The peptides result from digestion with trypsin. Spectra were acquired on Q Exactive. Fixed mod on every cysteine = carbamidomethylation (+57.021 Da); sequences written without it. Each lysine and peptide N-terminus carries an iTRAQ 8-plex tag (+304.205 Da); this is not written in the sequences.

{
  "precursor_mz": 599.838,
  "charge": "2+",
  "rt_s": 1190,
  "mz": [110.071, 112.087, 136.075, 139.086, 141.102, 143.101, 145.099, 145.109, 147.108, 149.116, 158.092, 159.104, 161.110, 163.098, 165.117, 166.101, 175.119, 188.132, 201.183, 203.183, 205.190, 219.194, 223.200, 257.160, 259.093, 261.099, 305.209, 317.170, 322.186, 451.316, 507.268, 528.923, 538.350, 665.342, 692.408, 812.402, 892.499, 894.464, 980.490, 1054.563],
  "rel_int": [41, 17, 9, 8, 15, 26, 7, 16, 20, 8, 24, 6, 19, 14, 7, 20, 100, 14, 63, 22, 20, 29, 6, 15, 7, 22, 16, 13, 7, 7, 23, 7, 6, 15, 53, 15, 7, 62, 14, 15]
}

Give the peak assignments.
y1 = 175.12, y6 = 692.41, y1-NH3 = 158.09, b2 = 507.27, imm(R-NH3) = 112.09, b4 = 665.34, y2-NH3 = 257.16, b5 = 812.40

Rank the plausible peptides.
SDGTFLVR [very likely, 95%]

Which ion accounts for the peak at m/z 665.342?
m/z 665.342, ion b4, the first 4 residues (SDGT), charge 1+.

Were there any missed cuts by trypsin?
Count: 0.